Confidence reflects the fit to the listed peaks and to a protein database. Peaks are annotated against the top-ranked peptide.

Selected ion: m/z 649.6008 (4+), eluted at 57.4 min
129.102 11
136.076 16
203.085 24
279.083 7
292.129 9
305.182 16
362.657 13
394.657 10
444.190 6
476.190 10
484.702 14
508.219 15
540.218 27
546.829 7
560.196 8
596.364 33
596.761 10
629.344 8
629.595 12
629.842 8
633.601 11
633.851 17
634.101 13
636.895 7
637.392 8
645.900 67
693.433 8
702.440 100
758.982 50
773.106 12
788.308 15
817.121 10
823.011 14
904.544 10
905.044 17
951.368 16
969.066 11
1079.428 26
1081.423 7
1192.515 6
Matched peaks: 305.182 -> y3 | 546.829 -> y10(2+) | 596.364 -> y11(2+) | 645.900 -> y12(2+) | 702.440 -> y13(2+) | 758.982 -> y14(2+) | 823.011 -> y15(2+) | 904.544 -> y16(2+) | 969.066 -> y17(2+) | 773.106 -> y21(3+) | 279.083 -> b2 | 560.196 -> b5 | 788.308 -> b7 | 394.657 -> b7(2+) | 951.368 -> b8 | 476.190 -> b8(2+) | 1079.428 -> b9 | 540.218 -> b9(2+) | 1192.515 -> b10 | 596.761 -> b10(2+) | 129.102 -> y1-18 | 636.895 -> y12-18(2+) | 693.433 -> y13-18(2+) | 633.601 -> p-64(4+) | 292.129 -> int. YQ | 136.076 -> immonium Y | 633.851 -> p-64(4+) iso1 | 634.101 -> p-64(4+) iso2 | 637.392 -> y12-18(2+) iso1 | 905.044 -> y16(2+) iso1
Leading candidate: M[Oxidation]MSGHVEYQILVVTRLAAFKSAK (0.80) / MM[Oxidation]SGHVEYQILVVTRLAAFKSAK (0.15)
Species: Homo sapiens; Measured neutral mass: 2594.374 Da

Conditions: In terms of species, the sample is from Homo sapiens. Proteins were cut into peptides with trypsin. Fragmented by HCD.